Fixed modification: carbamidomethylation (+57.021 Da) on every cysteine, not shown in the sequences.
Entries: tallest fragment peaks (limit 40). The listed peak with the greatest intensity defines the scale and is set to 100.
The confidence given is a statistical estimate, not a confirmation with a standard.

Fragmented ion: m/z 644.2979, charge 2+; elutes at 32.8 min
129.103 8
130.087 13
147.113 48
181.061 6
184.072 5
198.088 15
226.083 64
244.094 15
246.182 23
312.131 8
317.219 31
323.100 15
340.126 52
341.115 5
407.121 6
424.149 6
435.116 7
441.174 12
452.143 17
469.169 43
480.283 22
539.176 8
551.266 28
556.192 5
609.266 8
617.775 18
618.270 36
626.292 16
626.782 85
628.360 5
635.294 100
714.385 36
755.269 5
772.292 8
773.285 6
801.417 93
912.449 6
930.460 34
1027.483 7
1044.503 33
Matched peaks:
  147.11 y1
  246.18 y2
  317.22 y3
  480.28 y4
  714.39 y6
  801.42 y7
  930.46 y8
  1044.50 y9
  244.09 b2
  129.10 y1-H2O
  130.09 y1-NH3
  912.45 y8-H2O
  1027.48 y9-NH3
  226.08 b2-H2O
  340.13 b3-H2O
  341.12 b3-NH3
  469.17 b4-H2O
  635.29 prec-H2O²⁺
Candidate: [Acetyl]-SNNESSFYAVK
Match confidence: 0.99
Modified residues: acetylation on the N-terminus
Elemental formula: C56H82N14O21
Calculated monoisotopic mass: 1286.5779 Da
Error: +2.6 ppm
Matched intensity: 66%
Bonds covered: 8 of 10
Organism: Homo sapiens
Neutral mass: 1286.581 Da
Stretches of unproven order: S1-N2, S6-F7

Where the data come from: The specimen is from Homo sapiens. Enzymatic digestion was performed using trypsin. Peptide fragmentation: HCD.